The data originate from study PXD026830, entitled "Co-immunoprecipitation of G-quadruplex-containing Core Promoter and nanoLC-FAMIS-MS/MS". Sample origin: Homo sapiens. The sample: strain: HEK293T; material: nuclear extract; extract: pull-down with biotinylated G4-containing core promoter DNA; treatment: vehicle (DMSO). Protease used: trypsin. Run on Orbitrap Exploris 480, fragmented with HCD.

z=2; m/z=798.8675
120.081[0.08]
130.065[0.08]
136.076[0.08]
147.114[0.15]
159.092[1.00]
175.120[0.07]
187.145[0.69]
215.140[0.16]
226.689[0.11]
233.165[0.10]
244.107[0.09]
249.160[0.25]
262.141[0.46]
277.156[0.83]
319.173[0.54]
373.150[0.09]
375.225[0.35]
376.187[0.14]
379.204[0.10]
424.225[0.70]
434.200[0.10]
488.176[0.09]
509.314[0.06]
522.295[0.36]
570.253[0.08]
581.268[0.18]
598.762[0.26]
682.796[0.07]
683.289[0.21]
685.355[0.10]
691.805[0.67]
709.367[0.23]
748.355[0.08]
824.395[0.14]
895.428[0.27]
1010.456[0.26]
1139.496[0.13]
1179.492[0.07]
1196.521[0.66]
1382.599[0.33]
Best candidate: TLWGEDADKFDGSR (99%)
Modifications: none; Precursor error: -0.7 ppm; Cleavages seen: 11 of 13; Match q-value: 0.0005; From protein: Replication protein A 70 kDa DNA-binding subunit (RPA1, P27694); Location: 359-372; Observed mass: 1595.720 Da; Peptide ends: one end was not made by the enzyme
Peak annotations: 159.092 immonium W, 187.145 a2, 691.805 y12++, 1196.521 y11, 319.173 y3, 1382.599 y12, 895.428 y8, 598.762 y11++, 1010.456 y9, 709.367 y6, 683.289 y12-NH3++, 581.268 y5, 215.140 b2, 824.395 y7, 1139.496 y10, 434.200 y4, 373.150 int. WGE, 488.176 int. WGED, 244.107 int. WG, 120.081 immonium F, 570.253 y10++, 175.120 y1, 1179.492 y11-NH3, 682.796 y12-H2O++